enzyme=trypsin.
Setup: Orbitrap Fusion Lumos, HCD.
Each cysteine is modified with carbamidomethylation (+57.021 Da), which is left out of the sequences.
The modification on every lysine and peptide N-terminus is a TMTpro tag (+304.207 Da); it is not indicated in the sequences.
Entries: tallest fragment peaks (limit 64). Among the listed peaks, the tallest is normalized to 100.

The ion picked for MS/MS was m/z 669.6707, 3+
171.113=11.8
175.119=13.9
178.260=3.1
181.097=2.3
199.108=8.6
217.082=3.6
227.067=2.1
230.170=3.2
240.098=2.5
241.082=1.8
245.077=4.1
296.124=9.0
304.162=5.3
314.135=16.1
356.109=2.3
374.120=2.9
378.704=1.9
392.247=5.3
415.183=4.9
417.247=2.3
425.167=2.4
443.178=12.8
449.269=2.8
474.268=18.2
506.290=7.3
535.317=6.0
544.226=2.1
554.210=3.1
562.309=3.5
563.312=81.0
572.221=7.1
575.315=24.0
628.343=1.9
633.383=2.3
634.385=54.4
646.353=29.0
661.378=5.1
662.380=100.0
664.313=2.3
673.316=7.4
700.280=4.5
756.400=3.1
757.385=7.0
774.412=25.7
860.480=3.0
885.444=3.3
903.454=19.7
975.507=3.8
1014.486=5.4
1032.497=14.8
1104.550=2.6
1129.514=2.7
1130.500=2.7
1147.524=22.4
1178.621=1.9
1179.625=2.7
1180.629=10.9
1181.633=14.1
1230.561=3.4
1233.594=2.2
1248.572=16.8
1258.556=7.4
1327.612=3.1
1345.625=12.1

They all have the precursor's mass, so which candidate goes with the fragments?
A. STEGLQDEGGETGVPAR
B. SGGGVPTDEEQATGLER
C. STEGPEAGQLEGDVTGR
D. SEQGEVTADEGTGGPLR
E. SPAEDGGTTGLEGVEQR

The answer is B.

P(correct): 99%
Peak labels: b5 662.380; b4 563.312; a5 634.385; y6 646.353; y7 774.412; y5 575.315; y10 1147.524; y8 903.454; y4 474.268; y11 1248.572; internal-PTD 314.135; y9 1032.497; y1 175.119; internal-PTDE 443.178; y12 1345.625; internal-GL 171.113; internal-PTD-H2O 296.124; internal-PT 199.108; y12++ 673.316; b3 506.290; internal-PTDEE 572.221; y7-NH3 757.385; a4 535.317; y9-H2O 1014.486; y2 304.162; b1 392.247; internal-PTDEEQ 700.280; internal-DE 245.077; b8 975.507; internal-TD 217.082; y11-H2O 1230.561; y8-H2O 885.444; y12-H2O 1327.612; y7-H2O 756.400; b7 860.480; internal-DEE 374.120; b2 449.269; y10-NH3 1130.500; y10-H2O 1129.514; b9 1104.550; y3 417.247; internal-DEE-H2O 356.109; internal-PT-H2O 181.097; y12-H2O++ 664.313; b10 1233.594; internal-DE-H2O 227.067; y7-H2O++ 378.704; y6-H2O 628.343